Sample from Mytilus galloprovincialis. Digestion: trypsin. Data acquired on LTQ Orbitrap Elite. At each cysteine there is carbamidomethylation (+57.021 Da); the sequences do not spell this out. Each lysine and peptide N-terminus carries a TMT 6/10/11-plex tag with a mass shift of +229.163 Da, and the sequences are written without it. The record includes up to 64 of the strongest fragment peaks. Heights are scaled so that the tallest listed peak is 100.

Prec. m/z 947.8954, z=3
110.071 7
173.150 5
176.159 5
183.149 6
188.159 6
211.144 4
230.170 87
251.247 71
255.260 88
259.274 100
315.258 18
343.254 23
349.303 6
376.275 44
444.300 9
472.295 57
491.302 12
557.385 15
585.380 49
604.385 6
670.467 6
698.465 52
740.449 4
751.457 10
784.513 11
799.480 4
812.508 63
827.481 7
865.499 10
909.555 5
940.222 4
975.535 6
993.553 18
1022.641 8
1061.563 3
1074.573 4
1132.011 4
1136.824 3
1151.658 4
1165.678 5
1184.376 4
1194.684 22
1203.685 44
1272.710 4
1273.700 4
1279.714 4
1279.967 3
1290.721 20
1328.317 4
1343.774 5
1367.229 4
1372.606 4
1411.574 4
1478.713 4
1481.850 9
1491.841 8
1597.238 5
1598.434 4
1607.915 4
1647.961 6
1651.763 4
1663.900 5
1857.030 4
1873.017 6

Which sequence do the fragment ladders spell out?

The precursor at m/z 947.8954, charge 3+, has a neutral mass of 2840.664 Da.

y ladder, read from the C-terminal end, beginning with water plus a proton (19.018):
y1 376.275: +357.257 = K(+229.16)
y2 491.302: +115.027 = D
y3 604.385: +113.083 = L/I
y4 751.457: +147.072 = F
y5 865.499: +114.042 = N
y6 993.553: +128.054 = Q
y8 1203.685: +210.132 = a gap that could be L/I + P
y9 1290.721: +87.036 = S
y10 1647.961: +357.240 = K(+229.16)
Going from the last y ion to the whole peptide (MH+): 1193.71 = residues not identified by this step

From the N-terminus, the b series, with one proton (1.007) as its origin:
b1 343.254: +342.247 = L/I with the terminal +229.16
b2 472.295: +129.041 = E
b3 585.380: +113.085 = L/I
b4 698.465: +113.085 = L/I
b5 812.508: +114.043 = N
b6 909.555: +97.047 = P
b7 1022.641: +113.086 = L/I
b9 1194.684: +172.043 = a gap that could be D + G

From these steps alone: LELLNPL[172.043]KS[210.132]QNFLDK. L = Leu or Ile.

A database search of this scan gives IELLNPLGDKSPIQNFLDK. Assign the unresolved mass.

GD weighs 172.048, for the gap of 172.043.
PI weighs 210.137, for the gap of 210.132.
Calculated mass 2840.662 Da; observed 2840.664 Da.

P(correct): 99%
Marked peaks:
| m/z | ion |
|---|---|
| 183.15 | int(PL-CO) |
| 211.14 | int(PL) |
| 230.17 | tag ion |
| 315.26 | a1 |
| 343.25 | b1 |
| 376.28 | y1 |
| 444.30 | a2 |
| 472.30 | b2 |
| 491.30 | y2 |
| 557.39 | a3 |
| 585.38 | b3 |
| 604.39 | y3 |
| 670.47 | a4 |
| 698.47 | b4 |
| 740.45 | int(PLGDK) |
| 751.46 | y4 |
| 784.51 | a5 |
| 812.51 | b5 |
| 827.48 | int(PLGDKS) |
| 865.50 | y5 |
| 909.56 | b6 |
| 975.54 | y6-H2O |
| 993.55 | y6 |
| 1022.64 | b7 |
| 1194.68 | b9 |
| 1203.69 | y8 |
| 1272.71 | y9-H2O |
| 1273.70 | y9-NH3 |
| 1290.72 | y9 |
| 1647.96 | y10 |